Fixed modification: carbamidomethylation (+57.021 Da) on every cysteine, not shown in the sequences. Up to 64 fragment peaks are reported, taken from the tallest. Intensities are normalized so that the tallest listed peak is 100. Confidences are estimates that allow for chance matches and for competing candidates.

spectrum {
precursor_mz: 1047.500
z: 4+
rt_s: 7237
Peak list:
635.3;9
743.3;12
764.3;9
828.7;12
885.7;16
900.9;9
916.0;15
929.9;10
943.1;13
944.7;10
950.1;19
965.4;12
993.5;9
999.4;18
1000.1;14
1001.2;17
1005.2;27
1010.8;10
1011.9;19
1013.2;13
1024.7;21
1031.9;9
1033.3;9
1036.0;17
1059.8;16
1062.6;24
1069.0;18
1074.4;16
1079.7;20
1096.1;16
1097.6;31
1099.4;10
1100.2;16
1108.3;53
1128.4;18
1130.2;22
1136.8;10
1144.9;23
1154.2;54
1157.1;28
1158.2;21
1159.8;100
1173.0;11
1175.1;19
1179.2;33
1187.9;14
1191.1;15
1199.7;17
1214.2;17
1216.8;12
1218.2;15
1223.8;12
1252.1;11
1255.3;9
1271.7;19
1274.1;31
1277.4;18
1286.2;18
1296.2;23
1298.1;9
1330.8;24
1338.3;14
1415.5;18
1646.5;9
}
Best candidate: MLGQTPTKEELDAIIEEVDEDGSGTIDFEEFLVMMVR
Probability: 90%
Mods: none | Elemental formula: C181H288N42O65S3 | Explained intensity: 24% | Bond coverage: 10 of 36 | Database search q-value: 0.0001 | Measured neutral mass: 4185.971 Da
Labelled peaks: y5 at 635.3, b16^2 at 885.7, y16^2 at 916.0, b17^2 at 950.1, b18^2 at 999.4, y8 at 1024.7, b10-18 at 1097.6, y20^2 at 1144.9, b21^2 at 1179.2, y22^2 at 1274.1, y34^3 at 1296.2, y23^2 at 1330.8, y11 at 1415.5

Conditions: The proteins had been digested by trypsin. For these spectra the fragmentation method was CID. Fragment masses are of low resolution, good to about 0.5 m/z.